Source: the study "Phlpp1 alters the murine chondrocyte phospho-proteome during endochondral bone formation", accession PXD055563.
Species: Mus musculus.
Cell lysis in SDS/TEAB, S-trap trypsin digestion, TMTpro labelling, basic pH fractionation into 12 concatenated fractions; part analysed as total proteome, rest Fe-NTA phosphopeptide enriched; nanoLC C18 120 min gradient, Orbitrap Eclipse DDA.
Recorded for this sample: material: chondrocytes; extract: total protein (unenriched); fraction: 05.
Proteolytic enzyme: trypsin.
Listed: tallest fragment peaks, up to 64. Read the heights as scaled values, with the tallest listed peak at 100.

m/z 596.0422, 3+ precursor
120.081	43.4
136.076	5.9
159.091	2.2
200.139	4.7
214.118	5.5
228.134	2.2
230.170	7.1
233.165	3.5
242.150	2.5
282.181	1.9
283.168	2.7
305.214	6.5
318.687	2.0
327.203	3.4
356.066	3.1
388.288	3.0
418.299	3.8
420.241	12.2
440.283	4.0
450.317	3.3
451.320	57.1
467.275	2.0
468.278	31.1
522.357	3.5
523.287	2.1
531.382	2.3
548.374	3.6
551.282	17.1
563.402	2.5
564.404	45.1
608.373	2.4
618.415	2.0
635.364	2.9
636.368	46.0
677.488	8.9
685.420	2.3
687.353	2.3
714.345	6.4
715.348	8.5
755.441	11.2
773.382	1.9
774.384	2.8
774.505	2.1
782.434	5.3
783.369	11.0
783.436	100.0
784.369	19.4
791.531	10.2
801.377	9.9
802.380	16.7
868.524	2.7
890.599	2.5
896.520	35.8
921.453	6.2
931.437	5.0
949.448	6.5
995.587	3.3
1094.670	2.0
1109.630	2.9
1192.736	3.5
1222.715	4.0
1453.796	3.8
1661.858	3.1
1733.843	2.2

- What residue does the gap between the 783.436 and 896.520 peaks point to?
  Measured gap 113.084 versus residue mass 113.084: a match to leucine or isoleucine (L/I).

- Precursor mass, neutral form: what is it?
  From (m/z − 1.00728) × 3 we get 1785.105 Da.

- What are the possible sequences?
  (+304.21)-YPAFIVNLIK(+304.21), near certain, 99%

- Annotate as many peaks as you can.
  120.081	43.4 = F immonium
136.076	5.9 = Y immonium
159.091	2.2 = none
200.139	4.7 = int(NL-CO)
214.118	5.5 = int(VN)
228.134	2.2 = int(NL)
230.170	7.1 = none
233.165	3.5 = none
242.150	2.5 = none
282.181	1.9 = none
283.168	2.7 = none
305.214	6.5 = intact tag
318.687	2.0 = none
327.203	3.4 = int(IVN)
356.066	3.1 = none
388.288	3.0 = none
418.299	3.8 = none
420.241	12.2 = none
440.283	4.0 = a1
450.317	3.3 = none
451.320	57.1 = y1
467.275	2.0 = none
468.278	31.1 = b1
522.357	3.5 = none
523.287	2.1 = none
531.382	2.3 = none
548.374	3.6 = none
551.282	17.1 = none
563.402	2.5 = none
564.404	45.1 = y2
608.373	2.4 = a3
618.415	2.0 = none
635.364	2.9 = none
636.368	46.0 = b3
677.488	8.9 = y3
685.420	2.3 = none
687.353	2.3 = none
714.345	6.4 = none
715.348	8.5 = none
755.441	11.2 = a4
773.382	1.9 = none
774.384	2.8 = none
774.505	2.1 = y4-NH3
782.434	5.3 = none
783.369	11.0 = none
783.436	100.0 = b4
784.369	19.4 = none
791.531	10.2 = y4
801.377	9.9 = none
802.380	16.7 = none
868.524	2.7 = a5
890.599	2.5 = y5
896.520	35.8 = b5
921.453	6.2 = none
931.437	5.0 = none
949.448	6.5 = none
995.587	3.3 = b6
1094.670	2.0 = none
1109.630	2.9 = b7
1192.736	3.5 = none
1222.715	4.0 = b8
1453.796	3.8 = none
1661.858	3.1 = none
1733.843	2.2 = none

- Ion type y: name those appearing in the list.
  y1, y2, y3, y4 and y5.

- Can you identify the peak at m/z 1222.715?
  The ion observed at m/z 1222.715 is b8. It represents the first 8 residues (YPAFIVNL), charge 1+.

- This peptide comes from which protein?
  Large ribosomal subunit protein bL20m (Mrpl20, Q9CQL4), residues 83 to 92.

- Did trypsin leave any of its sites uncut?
  No.